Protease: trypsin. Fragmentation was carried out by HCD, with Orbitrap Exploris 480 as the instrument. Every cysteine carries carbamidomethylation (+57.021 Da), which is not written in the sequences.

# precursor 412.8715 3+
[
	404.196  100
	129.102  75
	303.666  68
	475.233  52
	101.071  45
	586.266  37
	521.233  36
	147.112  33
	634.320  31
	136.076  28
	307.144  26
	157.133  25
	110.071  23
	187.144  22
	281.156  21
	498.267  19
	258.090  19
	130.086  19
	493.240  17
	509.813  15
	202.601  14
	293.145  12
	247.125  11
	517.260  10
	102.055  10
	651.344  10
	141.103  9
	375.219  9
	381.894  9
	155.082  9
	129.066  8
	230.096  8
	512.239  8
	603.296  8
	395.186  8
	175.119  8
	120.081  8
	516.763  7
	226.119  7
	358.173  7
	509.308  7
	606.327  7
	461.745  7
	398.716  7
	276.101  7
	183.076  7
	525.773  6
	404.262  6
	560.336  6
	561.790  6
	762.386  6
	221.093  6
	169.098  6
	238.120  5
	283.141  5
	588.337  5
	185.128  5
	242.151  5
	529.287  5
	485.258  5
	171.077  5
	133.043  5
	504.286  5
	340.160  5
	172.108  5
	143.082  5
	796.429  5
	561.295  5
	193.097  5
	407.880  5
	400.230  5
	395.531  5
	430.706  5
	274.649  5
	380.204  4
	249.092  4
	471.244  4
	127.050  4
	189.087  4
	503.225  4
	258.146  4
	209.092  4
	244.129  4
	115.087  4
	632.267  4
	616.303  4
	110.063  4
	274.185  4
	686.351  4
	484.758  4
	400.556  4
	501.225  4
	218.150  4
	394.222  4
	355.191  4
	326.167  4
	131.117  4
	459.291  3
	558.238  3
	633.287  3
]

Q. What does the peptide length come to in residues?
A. 11 residues.

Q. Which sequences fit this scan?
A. GDKGYLQAPCK
Estimated confidence: 0.99

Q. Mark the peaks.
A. 101.071 is imm Q, 129.102 is y1-18, 130.086 is y1-17, 133.043 is imm C(cam), 136.076 is imm Y, 147.112 is y1, 171.077 is b4-17^2, 202.601 is y3^2, 238.120 is y4^2, 283.141 is b3-18, 307.144 is y2, 340.160 is b4-18, 358.173 is b4, 404.196 is y3, 475.233 is y4, 493.240 is a5, 503.225 is b5-18, 521.233 is b5, 586.266 is y5-17, 603.296 is y5, 606.327 is a6, 616.303 is b6-18, 634.320 is b6, 762.386 is b7

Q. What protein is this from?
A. Retaining alpha-galactosidase (BILFYP9_03646, A0A6N2WLZ1, Bacteroides intestinalis), residues 256 to 266 (shared; other genes: 7).

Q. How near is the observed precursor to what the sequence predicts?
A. A theoretical m/z of 412.8729 puts the error at -3.4 ppm.